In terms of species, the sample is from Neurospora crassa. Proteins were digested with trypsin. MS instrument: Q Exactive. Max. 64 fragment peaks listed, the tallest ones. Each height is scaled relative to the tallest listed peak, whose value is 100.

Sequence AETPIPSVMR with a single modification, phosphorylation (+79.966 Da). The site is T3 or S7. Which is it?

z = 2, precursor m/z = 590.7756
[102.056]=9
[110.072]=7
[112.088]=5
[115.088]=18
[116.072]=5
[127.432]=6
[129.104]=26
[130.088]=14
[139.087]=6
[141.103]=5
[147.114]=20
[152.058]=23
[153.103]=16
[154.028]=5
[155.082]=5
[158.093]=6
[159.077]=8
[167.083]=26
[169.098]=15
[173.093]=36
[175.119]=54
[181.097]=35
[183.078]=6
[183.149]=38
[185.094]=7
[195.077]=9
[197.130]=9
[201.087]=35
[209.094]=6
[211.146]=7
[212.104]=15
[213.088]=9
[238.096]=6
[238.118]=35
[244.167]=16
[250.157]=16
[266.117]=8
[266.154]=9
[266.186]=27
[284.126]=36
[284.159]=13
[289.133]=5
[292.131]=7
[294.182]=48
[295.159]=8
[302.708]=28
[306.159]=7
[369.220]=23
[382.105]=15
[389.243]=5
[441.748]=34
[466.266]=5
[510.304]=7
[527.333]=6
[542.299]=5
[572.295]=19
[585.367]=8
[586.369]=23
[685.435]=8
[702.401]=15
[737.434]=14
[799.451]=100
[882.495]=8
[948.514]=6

The site of modification is T3; the peptide is AET[Phospho]PIPSVMR. It is T3, and not S7, that fits b3 at 382.105, y6 at 702.401 and y7 at 799.451.

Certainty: firm, 99%
Fragment annotation: 175.119 = y1, 306.159 = y2, 295.159 = y5^2, 702.401 = y6, 799.451 = y7, 201.087 = b2, 382.105 = b3, 158.093 = y1-NH3, 289.133 = y2-NH3, 882.495 = y8-H3PO4, 441.748 = y8-H3PO4^2, 183.078 = b2-H2O, 284.126 = b3-H3PO4, 173.093 = a2, 284.159 = PSV internal, 102.056 = Imm-E, 112.088 = Imm-R-NH3